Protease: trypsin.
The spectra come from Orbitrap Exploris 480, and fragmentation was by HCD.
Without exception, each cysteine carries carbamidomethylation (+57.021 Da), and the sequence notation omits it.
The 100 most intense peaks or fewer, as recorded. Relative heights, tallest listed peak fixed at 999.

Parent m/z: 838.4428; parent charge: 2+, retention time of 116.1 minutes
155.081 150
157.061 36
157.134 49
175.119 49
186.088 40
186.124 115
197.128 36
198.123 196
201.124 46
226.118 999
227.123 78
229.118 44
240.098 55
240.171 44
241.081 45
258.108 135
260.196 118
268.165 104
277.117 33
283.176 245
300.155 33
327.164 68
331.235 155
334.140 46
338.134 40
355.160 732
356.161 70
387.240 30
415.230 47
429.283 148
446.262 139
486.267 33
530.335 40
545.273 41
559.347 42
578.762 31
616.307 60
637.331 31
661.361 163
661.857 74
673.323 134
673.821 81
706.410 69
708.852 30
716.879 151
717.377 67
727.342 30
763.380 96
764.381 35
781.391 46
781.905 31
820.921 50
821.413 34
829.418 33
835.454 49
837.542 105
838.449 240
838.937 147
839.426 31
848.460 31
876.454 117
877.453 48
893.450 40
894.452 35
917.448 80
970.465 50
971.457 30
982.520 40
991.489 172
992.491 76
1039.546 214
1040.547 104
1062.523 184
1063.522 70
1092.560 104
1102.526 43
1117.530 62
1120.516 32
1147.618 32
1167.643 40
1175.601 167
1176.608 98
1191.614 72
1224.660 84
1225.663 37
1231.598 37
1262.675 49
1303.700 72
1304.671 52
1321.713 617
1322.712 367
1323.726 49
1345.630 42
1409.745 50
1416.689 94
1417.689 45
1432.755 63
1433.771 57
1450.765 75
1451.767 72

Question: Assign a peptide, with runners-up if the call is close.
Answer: PQEPGKGFEFIDAIK
P(correct): 90%

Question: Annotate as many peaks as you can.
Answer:
155.081  internal PG
186.124  internal GK
198.123  a2
201.124  internal ID-CO
226.118  b2
227.123  b2 13C
229.118  internal ID
240.098  internal QE-H2O
258.108  internal QE
260.196  y2
277.117  internal FE
283.176  internal PGK
300.155  internal IDA
327.164  a3
331.235  y3
334.140  internal GFE
338.134  b3-NH3
355.160  b3
356.161  b3 13C
446.262  y4
559.347  y5
616.307  internal PGKGFE
637.331  b6
661.361  y12²⁺
661.857  y12²⁺ 13C
673.323  b12²⁺
673.821  b12²⁺ 13C
706.410  y6
708.852  b13²⁺
716.879  y13-H2O²⁺
717.377  y13-H2O²⁺ 13C
781.391  y14-NH3²⁺
835.454  y7
970.465  b9
982.520  y8
1039.546  y9
1040.547  y9 13C
1117.530  b10
1167.643  y10
1224.660  y11
1225.663  y11 13C
1303.700  y12-H2O
1304.671  y12-NH3
1321.713  y12
1322.712  y12 13C
1323.726  y12 13C2
1345.630  b12
1416.689  b13
1417.689  b13 13C
1432.755  y13-H2O
1450.765  y13
1451.767  y13 13C

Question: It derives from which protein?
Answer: Elongation factor G 1 (fusA1, Q1LI29), residues 524 to 538.

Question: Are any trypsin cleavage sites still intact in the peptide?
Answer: Total missed: 1 (after K6).